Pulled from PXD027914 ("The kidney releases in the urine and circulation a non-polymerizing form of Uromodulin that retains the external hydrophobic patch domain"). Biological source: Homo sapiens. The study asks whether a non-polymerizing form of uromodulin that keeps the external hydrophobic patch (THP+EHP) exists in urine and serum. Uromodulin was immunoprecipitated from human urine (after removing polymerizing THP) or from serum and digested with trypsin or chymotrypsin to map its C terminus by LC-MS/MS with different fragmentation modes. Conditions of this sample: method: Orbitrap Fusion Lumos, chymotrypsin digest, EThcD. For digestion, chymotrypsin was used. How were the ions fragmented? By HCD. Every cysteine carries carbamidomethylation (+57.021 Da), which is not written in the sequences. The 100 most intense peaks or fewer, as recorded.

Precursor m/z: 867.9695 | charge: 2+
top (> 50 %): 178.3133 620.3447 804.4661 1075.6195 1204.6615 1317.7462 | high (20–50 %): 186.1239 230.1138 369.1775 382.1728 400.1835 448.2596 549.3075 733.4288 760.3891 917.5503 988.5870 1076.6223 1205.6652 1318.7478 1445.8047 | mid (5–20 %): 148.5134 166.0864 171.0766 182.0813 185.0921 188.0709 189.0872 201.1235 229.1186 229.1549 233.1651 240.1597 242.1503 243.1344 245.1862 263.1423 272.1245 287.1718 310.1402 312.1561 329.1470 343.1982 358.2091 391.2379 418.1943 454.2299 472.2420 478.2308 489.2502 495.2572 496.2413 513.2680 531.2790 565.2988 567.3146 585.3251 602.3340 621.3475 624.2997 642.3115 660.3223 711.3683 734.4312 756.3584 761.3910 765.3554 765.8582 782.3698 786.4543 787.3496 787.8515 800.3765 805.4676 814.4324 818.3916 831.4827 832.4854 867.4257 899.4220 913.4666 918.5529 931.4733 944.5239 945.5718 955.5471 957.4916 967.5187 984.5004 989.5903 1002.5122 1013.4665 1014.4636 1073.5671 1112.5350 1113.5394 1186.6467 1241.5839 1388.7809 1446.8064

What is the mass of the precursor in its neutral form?
Taking the proton mass 1.00728 off the m/z and then multiplying by 2 gives 1733.924 Da.

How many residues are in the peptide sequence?
18 residues long.

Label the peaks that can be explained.
m/z 263.1423: y2 +ML
m/z 391.2379: y3 +K
m/z 448.2596: y4 +G
m/z 549.3075: y5 +T
m/z 620.3447: y6 +A
m/z 733.4288: y7 +I
m/z 804.4661: y8 +A
m/z 917.5503: y9 +I
m/z 988.5870: y10 +A
m/z 1075.6195: y11 +S
m/z 1204.6615: y12 +E
m/z 1317.7462: y13 +L
m/z 1388.7809: y14 +A
m/z 1445.8047: y15 +G
m/z 189.0872: b2 +ST
m/z 418.1943: b5 +TGA
m/z 531.2790: b6 +L
m/z 660.3223: b7 +E
m/z 818.3916: b9 +SA
m/z 931.4733: b10 +I
m/z 1002.5122: b11 +A
m/z 602.3340: y6-18
m/z 786.4543: y8-18
m/z 171.0766: b2-18
m/z 272.1245: b3-18
m/z 329.1470: b4-18
m/z 400.1835: b5-18
m/z 513.2680: b6-18
m/z 642.3115: b7-18
m/z 800.3765: b9-18
m/z 913.4666: b10-18
m/z 984.5004: b11-18
m/z 186.1239: int. GK
m/z 230.1138: int. TGA
m/z 242.1503: int. GAL
m/z 243.1344: int. LE
m/z 287.1718: int. TGK
m/z 343.1982: int. TGAL
m/z 358.2091: int. ATGK
m/z 621.3475: y6 13C
m/z 734.4312: y7 13C
m/z 805.4676: y8 13C
m/z 918.5529: y9 13C
m/z 989.5903: y10 13C
m/z 1076.6223: y11 13C
m/z 1205.6652: y12 13C
m/z 1318.7478: y13 13C
m/z 1446.8064: y15 13C

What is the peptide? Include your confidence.
STTGALESAIAIATGKML, probability 0.99

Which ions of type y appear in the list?
y2, y3, y4, y5, y6, y7, y8, y9, y10, y11, y12, y13, y14 and y15.

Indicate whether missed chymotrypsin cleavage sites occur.
Cleavage was missed after L6, for a total of 1.

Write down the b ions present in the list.
b2, b5, b6, b7, b9, b10 and b11.

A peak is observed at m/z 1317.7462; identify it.
mz=1317.7462; ion=y13; description=the last 13 residues (LESAIAIATGKML), charge 1+